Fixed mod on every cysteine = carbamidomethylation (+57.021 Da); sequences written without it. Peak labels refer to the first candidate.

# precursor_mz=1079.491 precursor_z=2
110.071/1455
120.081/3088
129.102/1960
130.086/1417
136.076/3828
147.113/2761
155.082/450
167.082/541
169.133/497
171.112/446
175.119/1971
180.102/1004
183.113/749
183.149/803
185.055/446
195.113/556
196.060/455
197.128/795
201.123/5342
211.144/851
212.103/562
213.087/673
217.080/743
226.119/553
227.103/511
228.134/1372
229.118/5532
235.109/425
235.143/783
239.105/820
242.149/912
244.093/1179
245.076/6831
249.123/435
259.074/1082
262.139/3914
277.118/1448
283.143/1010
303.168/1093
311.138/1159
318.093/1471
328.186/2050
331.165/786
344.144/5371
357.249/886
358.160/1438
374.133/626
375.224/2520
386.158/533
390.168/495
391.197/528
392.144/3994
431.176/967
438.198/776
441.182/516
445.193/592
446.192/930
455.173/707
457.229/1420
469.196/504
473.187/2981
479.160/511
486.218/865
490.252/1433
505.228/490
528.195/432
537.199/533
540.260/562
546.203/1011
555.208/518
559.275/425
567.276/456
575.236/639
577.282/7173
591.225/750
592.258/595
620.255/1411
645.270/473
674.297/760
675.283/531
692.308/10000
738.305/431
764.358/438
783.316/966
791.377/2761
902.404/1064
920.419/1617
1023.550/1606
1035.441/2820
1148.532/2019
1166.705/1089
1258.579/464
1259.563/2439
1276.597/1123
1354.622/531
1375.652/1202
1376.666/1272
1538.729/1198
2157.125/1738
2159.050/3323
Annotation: y1 +K at 147.113, y2 +D at 262.139, y3 +L at 375.224, y4 +D at 490.252, y5 +S at 577.282, y6 +N[Deamidated] at 692.308, y7 +V at 791.377, y8 +E at 920.419, y9 +D at 1035.441, y10 +L at 1148.532, y11 +Q at 1276.597, y12 +V at 1375.652, y13 +Y at 1538.729, b2 +DL at 229.118, b3 +D at 344.144, b4 +E at 473.187, b5 +F at 620.255, b6 +Y at 783.316, y1-18 at 129.102, y1-17 at 130.086, y5-18 at 559.275, y6-18 at 674.297, y6-17 at 675.283, y8-18 at 902.404, y11-18 at 1258.579, y11-17 at 1259.563, b4-18 at 455.173, a2 at 201.123, a4 at 445.193, a5 at 592.258, int(DE-28) at 217.080, int(VQ) at 228.134, int(QL) at 242.149, int(DE) at 245.076, int(EF-28) at 249.123, int(EF) at 277.118, int(FY-28) at 283.143, int(FY) at 311.138, int(N[Deamidated]SD) at 318.093, int(LDE) at 358.160, int(DEF-18) at 374.133, int(YVQ) at 391.197, int(DEF) at 392.144, int(EVN[Deamidated]S) at 431.176, int(LDEV) at 457.229, int(QLDE) at 486.218, int(LDEF) at 505.228, int(DEFY) at 555.208, F immonium at 120.081, Y immonium at 136.076, y12 M+1 at 1376.666
Ranking:
1. DLDEFYVQLDEVN[Deamidated]SDLDK, 0.99
PTMs: deamidation on N13 | Formula: C94H140N20O38 | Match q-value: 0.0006 | Order not fixed by the main ion series: D1-L2

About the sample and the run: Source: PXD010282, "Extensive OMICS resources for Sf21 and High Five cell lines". Species listed for the study: Spodoptera frugiperda and Trichoplusia ni. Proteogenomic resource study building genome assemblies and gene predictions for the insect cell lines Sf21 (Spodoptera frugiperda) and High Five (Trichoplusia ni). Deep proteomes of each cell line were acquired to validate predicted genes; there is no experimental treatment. Sample details: strain: Sf21; material: cells; extract: tryptic peptides, high pH reversed-phase prefractionated; method: MaxQuant Andromeda peak list, HCD FTMS. Protein digestion was performed with trypsin. Fragment peaks have been charge-reduced to 1+ wherever their charge could be determined.